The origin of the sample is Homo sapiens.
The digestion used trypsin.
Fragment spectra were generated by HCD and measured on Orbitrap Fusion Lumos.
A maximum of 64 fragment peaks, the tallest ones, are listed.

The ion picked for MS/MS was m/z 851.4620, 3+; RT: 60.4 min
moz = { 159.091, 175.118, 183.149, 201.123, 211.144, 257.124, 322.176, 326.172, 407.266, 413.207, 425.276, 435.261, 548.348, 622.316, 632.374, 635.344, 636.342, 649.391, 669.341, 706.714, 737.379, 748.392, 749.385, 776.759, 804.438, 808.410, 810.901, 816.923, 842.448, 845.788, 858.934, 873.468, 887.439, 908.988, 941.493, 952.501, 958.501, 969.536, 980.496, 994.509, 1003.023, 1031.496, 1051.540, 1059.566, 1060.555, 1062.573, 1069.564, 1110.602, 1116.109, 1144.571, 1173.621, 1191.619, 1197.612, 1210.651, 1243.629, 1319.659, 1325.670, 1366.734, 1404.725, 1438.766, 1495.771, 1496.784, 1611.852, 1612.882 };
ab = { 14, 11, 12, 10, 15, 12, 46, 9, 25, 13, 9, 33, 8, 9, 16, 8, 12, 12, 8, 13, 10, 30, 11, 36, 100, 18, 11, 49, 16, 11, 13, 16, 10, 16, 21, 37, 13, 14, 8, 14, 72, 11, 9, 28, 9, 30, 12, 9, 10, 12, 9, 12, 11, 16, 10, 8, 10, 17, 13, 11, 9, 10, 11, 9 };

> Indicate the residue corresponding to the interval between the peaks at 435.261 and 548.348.
The spacing of 113.087 matches leucine or isoleucine (L/I), whose residue mass is 113.084.

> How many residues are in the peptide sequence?
Number of residues: 24.

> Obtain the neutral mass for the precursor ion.
Subtract 1.00728 from the m/z and multiply the result by 3: 2551.364 Da.

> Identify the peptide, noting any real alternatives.
(pyro)-QLPLLTSALHGLQQQHPAFSGVAR 0.99

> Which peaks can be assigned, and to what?
- y8, 804.438
- y19^2, 1003.023
- y15^2, 816.923
- b3, 322.176
- y18^2, 952.501
- y22^3, 776.759
- b4, 435.261
- y14^2, 748.392
- y20^2, 1059.566
- a4, 407.266
- y9, 941.493
- y15-17^2, 808.410
- b6-17, 632.374
- y16^2, 873.468
- y17^2, 908.988
- int(LP), 211.144
- y19-17^2, 994.509
- y10, 1069.564
- b6, 649.391
- y6, 636.342
- int(LP-28), 183.149
- int(QQ), 257.124
- y13, 1438.766
- prec-17^3, 845.788
- y11, 1197.612
- y1, 175.118
- y21^2, 1116.109
- y12, 1325.670
- y14 iso1, 1496.784
- y14, 1495.771
- int(PLLT), 425.276
- y10-18, 1051.540
- b5, 548.348